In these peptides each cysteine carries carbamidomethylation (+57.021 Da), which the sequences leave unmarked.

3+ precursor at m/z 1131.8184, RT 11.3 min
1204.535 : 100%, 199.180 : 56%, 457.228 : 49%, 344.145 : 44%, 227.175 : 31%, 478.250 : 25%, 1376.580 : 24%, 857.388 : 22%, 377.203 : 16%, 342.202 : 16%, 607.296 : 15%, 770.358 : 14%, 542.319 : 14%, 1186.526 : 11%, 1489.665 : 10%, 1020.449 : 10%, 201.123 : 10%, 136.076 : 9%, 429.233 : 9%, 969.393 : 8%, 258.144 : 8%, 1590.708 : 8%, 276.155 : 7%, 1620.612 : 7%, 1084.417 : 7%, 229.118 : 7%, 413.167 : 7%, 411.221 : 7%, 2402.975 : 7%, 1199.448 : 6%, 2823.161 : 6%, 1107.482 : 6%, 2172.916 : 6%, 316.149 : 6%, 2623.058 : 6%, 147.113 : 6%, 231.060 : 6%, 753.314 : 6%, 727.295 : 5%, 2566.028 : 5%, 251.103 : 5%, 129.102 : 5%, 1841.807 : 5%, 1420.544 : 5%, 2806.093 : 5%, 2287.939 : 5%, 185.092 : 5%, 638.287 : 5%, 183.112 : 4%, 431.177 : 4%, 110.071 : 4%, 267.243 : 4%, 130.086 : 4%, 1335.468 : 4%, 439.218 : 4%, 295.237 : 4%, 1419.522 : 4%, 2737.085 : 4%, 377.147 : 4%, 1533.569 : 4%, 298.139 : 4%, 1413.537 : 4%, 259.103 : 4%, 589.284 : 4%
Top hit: LLDDISNGYDDSEDGGHTLGDPSYSYETTEK
Probability: 99%
Close rivals: none found
Modified residues: none | Mass error: +0.2 ppm | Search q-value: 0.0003 | Precursor neutral mass: 3392.433 Da
Matched peaks:
- y10, 1204.535
- a2, 199.180
- b4, 457.228
- internal LDD, 344.145
- b2, 227.175
- y4, 478.250
- y12, 1376.580
- y7, 857.388
- y3, 377.203
- b3, 342.202
- y5, 607.296
- y6, 770.358
- y10-H2O, 1186.526
- y13, 1489.665
- y8, 1020.449
- internal IS, 201.123
- imm Y, 136.076
- a4, 429.233
- y2-H2O, 258.144
- y14, 1590.708
- y2, 276.155
- internal LD, 229.118
- y22, 2402.975
- y9, 1107.482
- y20, 2172.916
- internal DIS, 316.149
- y24, 2623.058
- y1, 147.113
- internal DD, 231.060
- internal PSYSYE, 727.295
- y23, 2566.028
- internal SY, 251.103
- y1-H2O, 129.102
- y17, 1841.807
- y26-H2O, 2806.093
- y21, 2287.939
- internal PS, 185.092
- internal IS-H2O, 183.112
- internal DDIS, 431.177
- imm H, 110.071
- y1-NH3, 130.086
- b4-H2O, 439.218
- y25, 2737.085
- internal DIS-H2O, 298.139
- internal SNG, 259.103
- y5-H2O, 589.284

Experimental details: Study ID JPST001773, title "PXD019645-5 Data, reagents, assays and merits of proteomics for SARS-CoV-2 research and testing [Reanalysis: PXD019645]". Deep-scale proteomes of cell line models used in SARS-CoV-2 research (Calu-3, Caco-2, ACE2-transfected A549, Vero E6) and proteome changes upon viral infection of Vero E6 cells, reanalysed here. Proteins were subjected to digestion with trypsin. Instrument used: Orbitrap Fusion Lumos.